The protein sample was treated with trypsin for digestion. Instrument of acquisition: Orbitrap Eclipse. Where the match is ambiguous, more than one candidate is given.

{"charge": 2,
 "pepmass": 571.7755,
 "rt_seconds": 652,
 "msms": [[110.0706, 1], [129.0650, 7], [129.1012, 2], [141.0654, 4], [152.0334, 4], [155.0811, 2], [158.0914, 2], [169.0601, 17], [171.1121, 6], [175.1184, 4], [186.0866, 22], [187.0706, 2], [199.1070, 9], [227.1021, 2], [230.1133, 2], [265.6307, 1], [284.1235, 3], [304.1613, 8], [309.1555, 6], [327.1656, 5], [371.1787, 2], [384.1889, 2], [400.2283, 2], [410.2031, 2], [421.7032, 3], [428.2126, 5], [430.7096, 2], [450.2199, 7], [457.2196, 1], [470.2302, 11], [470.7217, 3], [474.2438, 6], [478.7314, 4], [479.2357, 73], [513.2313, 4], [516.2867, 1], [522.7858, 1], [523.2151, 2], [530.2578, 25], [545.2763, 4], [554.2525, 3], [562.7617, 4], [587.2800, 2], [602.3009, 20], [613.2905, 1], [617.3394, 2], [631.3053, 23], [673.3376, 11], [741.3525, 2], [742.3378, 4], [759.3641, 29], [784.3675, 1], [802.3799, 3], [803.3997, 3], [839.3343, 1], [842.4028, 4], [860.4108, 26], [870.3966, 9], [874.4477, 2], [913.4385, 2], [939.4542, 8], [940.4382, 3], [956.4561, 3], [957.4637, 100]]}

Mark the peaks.
y1 +R (175.1184), y2 +E (304.1613), y4 +PE (530.2578), y5 +T (631.3053), y6 +Q (759.3641), y7 +T (860.4108), y7++ (430.7096), y8 +P (957.4637), y8++ (479.2357), b2 +GQ (186.0866), b4 +PT (384.1889), b6 +QT (613.2905), y4-NH3 (513.2313), y6-H2O (741.3525), y6-NH3 (742.3378), y6-H2O++ (371.1787), y7-H2O (842.4028), y7-H2O++ (421.7032), y8-H2O (939.4542), y8-NH3 (940.4382), y8-H2O++ (470.2302), y8-NH3++ (470.7217), b2-NH3 (169.0601), a2 (158.0914), internal PT-CO (171.1121), internal PT (199.1070), internal PE (227.1021), internal TQ (230.1133), internal QPT-H2O (309.1555), internal QPT (327.1656), internal PTQT (428.2126)

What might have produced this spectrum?
GQPTQTPEER (99%)

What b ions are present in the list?
b2, b4 and b6.

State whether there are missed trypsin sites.
No.

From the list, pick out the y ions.
y1, y2, y4, y5, y6, y7 and y8.